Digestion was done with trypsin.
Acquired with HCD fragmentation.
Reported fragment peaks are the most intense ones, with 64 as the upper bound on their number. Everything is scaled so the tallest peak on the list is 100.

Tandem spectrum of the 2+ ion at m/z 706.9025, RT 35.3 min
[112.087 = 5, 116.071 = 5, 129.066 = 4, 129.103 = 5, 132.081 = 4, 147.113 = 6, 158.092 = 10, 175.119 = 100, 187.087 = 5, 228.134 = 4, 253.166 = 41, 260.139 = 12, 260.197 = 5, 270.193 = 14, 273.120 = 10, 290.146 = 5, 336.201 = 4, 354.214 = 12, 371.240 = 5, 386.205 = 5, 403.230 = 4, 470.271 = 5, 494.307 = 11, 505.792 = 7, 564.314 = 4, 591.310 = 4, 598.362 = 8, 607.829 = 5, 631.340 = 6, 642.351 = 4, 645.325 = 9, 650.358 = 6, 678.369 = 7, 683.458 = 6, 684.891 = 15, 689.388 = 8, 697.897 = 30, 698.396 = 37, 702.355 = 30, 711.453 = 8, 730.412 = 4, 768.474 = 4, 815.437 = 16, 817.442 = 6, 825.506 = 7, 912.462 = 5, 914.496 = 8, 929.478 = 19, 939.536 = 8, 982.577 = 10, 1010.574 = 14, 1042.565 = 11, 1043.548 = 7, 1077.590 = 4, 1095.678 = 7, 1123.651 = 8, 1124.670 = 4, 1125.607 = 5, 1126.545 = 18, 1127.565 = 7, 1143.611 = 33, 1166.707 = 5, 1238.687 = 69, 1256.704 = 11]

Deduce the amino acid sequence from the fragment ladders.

Precursor: m/z 706.9025; charge: 2+; neutral mass: 1411.790 Da.

y ions: C-terminus first, starting mass water plus a proton (19.018):
y1 175.119: +156.101 = R
y2 290.146: +115.027 = D
y3 403.230: +113.084 = L/I
y? 645.325: +242.095 = maybe N + Q; order not shown
y? 702.355: +57.030 = G
y? 815.437: +113.082 = L/I
y? 929.478: +114.041 = N
y? 1042.565: +113.087 = L/I
y? 1143.611: +101.046 = T
Between the last y ion and the whole peptide (MH+): 269.19 = maybe L/I + R; order not shown

From the N-terminus, the b series, with one proton (1.007) as its origin:
b2 270.193: +269.186 = maybe L/I + R; order not shown
b3 371.240: +101.047 = T
b5 598.362: +227.122 = maybe A + R, or L/I + N, or Q + V; order not shown
b6 711.453: +113.091 = L/I
b7 768.474: +57.021 = G
b9 939.536: +171.062 = maybe G + N; order not shown
b10 1010.574: +71.038 = A
b11 1123.651: +113.077 = L/I
b12 1238.687: +115.036 = D
Whole peptide (MH+, less water) minus the last b ion: 156.10 = R

These singly charged ions give only part of the sequence: <269.186>TLNLG<171.062>ALDR. L stands for leucine or isoleucine, which have the same mass.

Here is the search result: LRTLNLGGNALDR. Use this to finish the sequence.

- LR: calculated 269.185, observed 269.186
- GN: calculated 171.064, observed 171.062
Its calculated mass is 1411.790 Da, and the precursor gives 1411.790.

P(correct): 0.99
Labelled peaks: R-NH3 immonium at 112.087, y1-NH3 at 158.092, y1 at 175.119, int(LN) at 228.134, b2-NH3 at 253.166, b2 at 270.193, y2-NH3 at 273.120, y2 at 290.146, b3-NH3 at 354.214, b3 at 371.240, y3-NH3 at 386.205, y3 at 403.230, b9++ at 470.271, b10++ at 505.792, b5 at 598.362, y6 at 645.325, y12++ at 650.358, a6 at 683.458, precursor-H2O++ at 697.897, precursor-NH3++ at 698.396, y7 at 702.355, b6 at 711.453, b7 at 768.474, y8 at 815.437, y9-NH3 at 912.462, y9 at 929.478, b9 at 939.536, a10 at 982.577, b10 at 1010.574, y10 at 1042.565, b11 at 1123.651, y11-H2O at 1125.607, y11 at 1143.611, b12 at 1238.687